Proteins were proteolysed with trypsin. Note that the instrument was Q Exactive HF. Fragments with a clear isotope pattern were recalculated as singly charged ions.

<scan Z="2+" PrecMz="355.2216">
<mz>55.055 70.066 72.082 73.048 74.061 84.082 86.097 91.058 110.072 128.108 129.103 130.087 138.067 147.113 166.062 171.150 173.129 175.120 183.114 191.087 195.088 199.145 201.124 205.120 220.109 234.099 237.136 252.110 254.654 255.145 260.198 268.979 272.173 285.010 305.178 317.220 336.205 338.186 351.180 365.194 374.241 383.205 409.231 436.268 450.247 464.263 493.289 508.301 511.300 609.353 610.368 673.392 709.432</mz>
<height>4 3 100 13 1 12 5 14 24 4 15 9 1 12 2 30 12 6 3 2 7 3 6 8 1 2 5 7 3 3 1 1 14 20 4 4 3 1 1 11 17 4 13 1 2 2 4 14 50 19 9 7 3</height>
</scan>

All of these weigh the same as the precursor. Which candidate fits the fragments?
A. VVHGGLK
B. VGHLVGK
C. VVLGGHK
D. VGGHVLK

A, i.e. VVHGGLK. Counting the matched b and y ions gives 9 for A, 2 for B, 4 for C and 5 for D.

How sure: 0.99
Assignments: V immonium 72.08 | y5 511.30 | a2 171.15 | H immonium 110.07 | y4 374.24 | y1-H2O 129.10 | y1 147.11 | K-NH3 immonium 84.08 | int. HGGL 365.19 | y1-NH3 130.09 | y6 610.37 | int. HGG 252.11 | int. HG 195.09 | int. VH 237.14 | L/I immonium 86.10 | y3 317.22 | b2 199.15 | b3 336.21 | b5 450.25 | y2 260.20 | int. VHGG 351.18